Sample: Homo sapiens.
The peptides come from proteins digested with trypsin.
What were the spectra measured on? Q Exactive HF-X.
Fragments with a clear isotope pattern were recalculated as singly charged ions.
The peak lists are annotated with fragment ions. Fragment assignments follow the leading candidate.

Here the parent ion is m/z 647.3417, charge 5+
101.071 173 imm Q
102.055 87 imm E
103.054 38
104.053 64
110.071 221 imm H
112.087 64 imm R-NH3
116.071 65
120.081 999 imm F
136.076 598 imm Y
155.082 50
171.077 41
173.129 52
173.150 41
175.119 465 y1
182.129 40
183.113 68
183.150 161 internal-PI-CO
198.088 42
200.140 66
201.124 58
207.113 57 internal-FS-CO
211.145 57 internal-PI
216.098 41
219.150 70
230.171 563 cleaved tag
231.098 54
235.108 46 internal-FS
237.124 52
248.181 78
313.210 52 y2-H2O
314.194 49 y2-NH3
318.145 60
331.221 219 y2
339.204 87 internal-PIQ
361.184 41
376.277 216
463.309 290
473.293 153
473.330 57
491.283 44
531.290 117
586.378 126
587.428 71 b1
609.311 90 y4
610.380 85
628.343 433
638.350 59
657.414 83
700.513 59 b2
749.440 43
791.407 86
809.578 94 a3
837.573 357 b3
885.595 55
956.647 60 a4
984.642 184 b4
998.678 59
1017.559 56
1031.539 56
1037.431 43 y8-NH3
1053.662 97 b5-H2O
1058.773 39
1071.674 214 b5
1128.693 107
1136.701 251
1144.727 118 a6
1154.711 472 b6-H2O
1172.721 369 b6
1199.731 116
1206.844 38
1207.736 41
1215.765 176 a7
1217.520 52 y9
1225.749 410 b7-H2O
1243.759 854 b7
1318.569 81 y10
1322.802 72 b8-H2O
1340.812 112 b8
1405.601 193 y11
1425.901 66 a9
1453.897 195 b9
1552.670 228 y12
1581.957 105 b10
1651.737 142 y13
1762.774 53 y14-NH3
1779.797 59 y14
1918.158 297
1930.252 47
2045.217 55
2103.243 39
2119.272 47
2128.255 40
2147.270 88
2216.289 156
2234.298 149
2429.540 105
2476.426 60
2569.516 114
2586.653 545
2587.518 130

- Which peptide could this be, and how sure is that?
  (tmt)-K(tmt)IHFSTAPIQVFSTYSNEDYDRR, almost certain

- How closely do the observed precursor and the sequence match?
  From the calculated m/z, 647.3416, an error of +0.1 ppm follows.

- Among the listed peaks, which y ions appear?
  y1, y2, y4, y9, y10, y11, y12, y13 and y14.

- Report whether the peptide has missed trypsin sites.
  Uncut after K1 and R22; total 2.